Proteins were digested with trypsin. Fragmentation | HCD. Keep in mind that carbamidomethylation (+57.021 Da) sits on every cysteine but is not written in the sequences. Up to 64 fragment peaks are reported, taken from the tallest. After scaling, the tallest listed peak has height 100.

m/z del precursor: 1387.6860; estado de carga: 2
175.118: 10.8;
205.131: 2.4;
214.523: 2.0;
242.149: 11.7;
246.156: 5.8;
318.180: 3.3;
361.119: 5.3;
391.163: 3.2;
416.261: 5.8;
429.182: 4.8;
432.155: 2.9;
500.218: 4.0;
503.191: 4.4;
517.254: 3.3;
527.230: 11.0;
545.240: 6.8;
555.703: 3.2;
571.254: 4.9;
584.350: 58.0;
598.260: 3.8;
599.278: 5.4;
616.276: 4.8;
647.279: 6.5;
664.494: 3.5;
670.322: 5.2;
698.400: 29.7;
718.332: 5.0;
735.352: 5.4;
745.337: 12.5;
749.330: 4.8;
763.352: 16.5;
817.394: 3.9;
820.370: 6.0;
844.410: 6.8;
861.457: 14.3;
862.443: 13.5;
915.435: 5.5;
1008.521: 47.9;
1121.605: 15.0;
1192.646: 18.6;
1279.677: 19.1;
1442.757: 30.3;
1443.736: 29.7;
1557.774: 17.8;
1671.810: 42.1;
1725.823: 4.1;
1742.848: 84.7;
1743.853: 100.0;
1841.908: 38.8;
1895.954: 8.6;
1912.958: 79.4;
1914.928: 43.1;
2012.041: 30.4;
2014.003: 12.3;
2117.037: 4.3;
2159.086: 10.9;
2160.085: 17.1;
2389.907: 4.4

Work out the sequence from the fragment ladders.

Given a precursor m/z of 1387.6860 and a charge of 2+, the neutral mass equals 2773.357 Da.

The y-ion series, read from the C-terminus, with a start of 19.018 (water plus a proton):
y1 175.118: +156.100 = R
y2 246.156: +71.038 = A
y4 416.261: +170.105 = a gap, perhaps A + V, or G + L/I
y6 584.350: +168.089 = a gap, perhaps A + P
y7 698.400: +114.050 = N
y8 861.457: +163.057 = Y
y9 1008.521: +147.064 = F
y10 1121.605: +113.084 = L/I
y11 1192.646: +71.041 = A
y12 1279.677: +87.031 = S
y13 1442.757: +163.080 = Y
y14 1557.774: +115.017 = D
y15 1671.810: +114.036 = N
y16 1742.848: +71.038 = A
y17 1841.908: +99.060 = V
y18 1912.958: +71.050 = A
y19 2012.041: +99.083 = V
MH+ - last y ion: 762.32 = residues not identified by this step

The b-ion series, read from the N-terminus, with a start of 1.007 (one proton):
b 242.149: +241.142 = a gap, perhaps L/I + Q
b 545.240: +303.091 = residues not identified by this step
b 616.276: +71.036 = A
b 763.352: +147.076 = F

These steps get as far as [241.142 Da][303.091 Da]AFVAVANDYSALFYN[168.089 Da][170.105 Da]AR, leaving the gaps open. Any L could be I.

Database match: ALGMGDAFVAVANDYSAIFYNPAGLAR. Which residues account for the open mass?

241.142 = ALG (calculated 241.143)
303.091 = MGD (calculated 303.089)
168.089 = PA (calculated 168.090)
170.105 = GL (calculated 170.106)
Whole peptide: calculated 2773.353 Da, measured 2773.357.

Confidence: 99%
Peak annotations: 175.118 is y1, 242.149 is b3, 246.156 is y2, 318.180 is internal-AFV, 361.119 is internal-GMGD, 391.163 is internal-GDAF, 416.261 is y4, 527.230 is b6-H2O, 545.240 is b6, 584.350 is y6, 598.260 is b7-H2O, 616.276 is b7, 698.400 is y7, 735.352 is a8, 745.337 is b8-H2O, 763.352 is b8, 844.410 is b9-H2O, 861.457 is y8, 915.435 is b10-H2O, 1008.521 is y9, 1121.605 is y10, 1192.646 is y11, 1279.677 is y12, 1442.757 is y13, 1557.774 is y14, 1671.810 is y15, 1725.823 is y16-NH3, 1742.848 is y16, 1743.853 is y16 M+1, 1841.908 is y17, 1912.958 is y18, 2012.041 is y19, 2159.086 is y20, 2160.085 is y20 M+1